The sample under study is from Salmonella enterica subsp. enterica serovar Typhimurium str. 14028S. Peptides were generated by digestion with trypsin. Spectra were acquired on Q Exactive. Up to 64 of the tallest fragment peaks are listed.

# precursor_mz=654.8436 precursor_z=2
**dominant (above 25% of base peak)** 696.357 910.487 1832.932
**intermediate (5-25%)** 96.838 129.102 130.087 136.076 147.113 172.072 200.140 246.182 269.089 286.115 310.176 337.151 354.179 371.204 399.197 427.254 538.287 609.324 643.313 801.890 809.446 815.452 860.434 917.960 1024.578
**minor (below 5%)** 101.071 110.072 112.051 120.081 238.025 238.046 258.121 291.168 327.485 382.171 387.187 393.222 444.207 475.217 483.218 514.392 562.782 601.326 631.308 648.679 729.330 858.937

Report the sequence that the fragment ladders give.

The precursor's neutral mass is 1307.673 Da, given m/z 654.8436 and charge 2+.

Starting from water plus a proton (19.018), the y series reads from the C-terminus:
y1 147.113: +128.095 = K
y2 310.176: +163.063 = Y
y4 538.287: +228.111 = a gap (could be D + L/I, or E + V, or M + P, in either order)
y5 609.324: +71.037 = A
y6 696.357: +87.033 = S
y7 809.446: +113.089 = L/I
y8 910.487: +101.041 = T
From the last y ion to the intact peptide (MH+): 398.19 = residues left unassigned

Reading the b ions from the N-terminus, with a proton (1.007) as the start:
b2 172.072: +171.065 = a gap (could be G + N, in either order)
b3 286.115: +114.043 = N
b4 399.197: +113.082 = L/I

Putting the steps together: <171.065>NLTLSA<228.111>YK. This is not a full sequence. Leu and Ile weigh the same, so both are written L.

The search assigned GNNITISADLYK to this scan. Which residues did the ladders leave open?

The gap of 171.065 is GN, calculated 171.064.
The gap of 228.111 is DL, calculated 228.111.
The peptide's calculated mass is 1307.672 Da.

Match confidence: firm
Identified fragments:
m/z 147.113: y1
m/z 310.176: y2
m/z 538.287: y4
m/z 609.324: y5
m/z 696.357: y6
m/z 809.446: y7
m/z 910.487: y8
m/z 172.072: b2
m/z 286.115: b3
m/z 399.197: b4
m/z 129.102: y1-H2O
m/z 130.087: y1-NH3
m/z 269.089: b3-NH3
m/z 382.171: b4-NH3
m/z 483.218: b5-NH3
m/z 258.121: a3
m/z 371.204: a4
m/z 387.187: ISAD internal
m/z 136.076: imm Y